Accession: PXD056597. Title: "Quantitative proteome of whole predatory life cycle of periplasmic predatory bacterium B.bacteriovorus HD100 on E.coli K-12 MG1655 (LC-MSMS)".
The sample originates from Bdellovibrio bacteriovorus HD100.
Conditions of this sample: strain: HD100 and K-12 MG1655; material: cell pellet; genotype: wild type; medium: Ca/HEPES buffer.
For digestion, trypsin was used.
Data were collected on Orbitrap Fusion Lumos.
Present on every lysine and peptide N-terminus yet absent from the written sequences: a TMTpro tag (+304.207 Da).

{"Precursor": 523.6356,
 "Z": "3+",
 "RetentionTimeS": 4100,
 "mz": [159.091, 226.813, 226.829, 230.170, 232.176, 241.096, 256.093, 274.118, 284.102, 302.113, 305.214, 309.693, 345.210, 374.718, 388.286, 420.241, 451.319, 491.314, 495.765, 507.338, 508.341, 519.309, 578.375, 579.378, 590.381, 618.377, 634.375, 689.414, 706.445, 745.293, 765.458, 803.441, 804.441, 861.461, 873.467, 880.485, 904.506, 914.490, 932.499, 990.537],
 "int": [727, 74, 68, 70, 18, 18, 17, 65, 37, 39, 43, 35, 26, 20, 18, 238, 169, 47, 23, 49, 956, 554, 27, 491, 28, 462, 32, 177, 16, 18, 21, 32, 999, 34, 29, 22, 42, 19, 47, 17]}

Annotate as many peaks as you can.
y1 451.319; y2 508.341; y3 579.378; y4 765.458; y5 880.485; b1 420.241; b2 519.309; b3 618.377; b4 689.414; b5 804.441; y4-NH3++ 374.718; a2 491.314; a3 590.381; int DW-CO 274.118; int DW 302.113; immonium W 159.091; whole tag 305.214

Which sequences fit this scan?
DVVADWAGK (prob. 99%)

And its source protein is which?
MoaB/Mog domain-containing protein (B9G79_12755, A0A1Z3NA74), residues 79 to 87.